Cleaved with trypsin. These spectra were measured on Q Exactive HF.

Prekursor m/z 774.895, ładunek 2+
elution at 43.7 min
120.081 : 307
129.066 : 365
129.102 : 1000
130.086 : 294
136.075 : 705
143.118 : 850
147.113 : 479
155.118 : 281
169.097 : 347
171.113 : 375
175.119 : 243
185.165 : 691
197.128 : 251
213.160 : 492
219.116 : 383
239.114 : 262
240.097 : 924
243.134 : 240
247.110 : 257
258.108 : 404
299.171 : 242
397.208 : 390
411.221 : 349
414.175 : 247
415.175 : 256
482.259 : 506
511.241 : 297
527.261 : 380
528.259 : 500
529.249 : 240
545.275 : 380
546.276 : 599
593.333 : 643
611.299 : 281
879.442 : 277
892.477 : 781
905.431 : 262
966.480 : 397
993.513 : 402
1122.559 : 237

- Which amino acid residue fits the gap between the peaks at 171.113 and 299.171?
  gap=128.058; residue=glutamine (Q); residue mass=128.059

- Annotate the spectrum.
  129.102 y1-H2O, 130.086 y1-NH3, 136.075 Y immonium, 143.118 a2, 147.113 y1, 171.113 b2, 299.171 b3, 411.221 internal-PALE, 482.259 y4, 611.299 y5, 892.477 y8, 993.513 y9, 1122.559 y10

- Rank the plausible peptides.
  GIQQETPALEYTAK (prob. 90%)

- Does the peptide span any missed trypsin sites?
  None.

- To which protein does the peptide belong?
  Rap1-interacting factor 1 N terminal family protein (An04g03530, A0A254TXM7, Aspergillus niger), residues 127 to 140 (other genes whose proteins hold it: 6).